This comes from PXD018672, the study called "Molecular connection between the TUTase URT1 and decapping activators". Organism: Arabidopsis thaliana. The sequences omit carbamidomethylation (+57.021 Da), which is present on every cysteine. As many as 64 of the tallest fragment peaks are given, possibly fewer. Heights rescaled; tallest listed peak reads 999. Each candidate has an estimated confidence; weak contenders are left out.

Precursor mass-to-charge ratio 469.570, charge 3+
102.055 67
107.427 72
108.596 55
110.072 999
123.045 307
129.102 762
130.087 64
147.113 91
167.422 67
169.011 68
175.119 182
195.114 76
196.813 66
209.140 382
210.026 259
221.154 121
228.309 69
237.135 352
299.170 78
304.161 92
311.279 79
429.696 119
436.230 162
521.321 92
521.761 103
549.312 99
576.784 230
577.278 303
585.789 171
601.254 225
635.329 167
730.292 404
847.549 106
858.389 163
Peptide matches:
1. HVQALKECHER (confident)
Chemical formula: C58H95N21O18S
Explained intensity: 66%
Backbone bonds with an ion: 9 of 10
Neutral mass: 1405.688 Da
Residues whose order the peaks leave open: C8-H9
Ion assignments:
y1: 175.119
y2: 304.161
y4: 601.254
y5: 730.292
y6: 858.389
y6(2+): 429.696
y8(2+): 521.761
y9(2+): 585.789
y10(2+): 635.329
b2: 237.135
b4: 436.230
b5: 549.312
y9-18(2+): 576.784
y9-17(2+): 577.278
a2: 209.140
a5: 521.321
internal-VQA: 299.170
Imm-E: 102.055
Imm-H: 110.072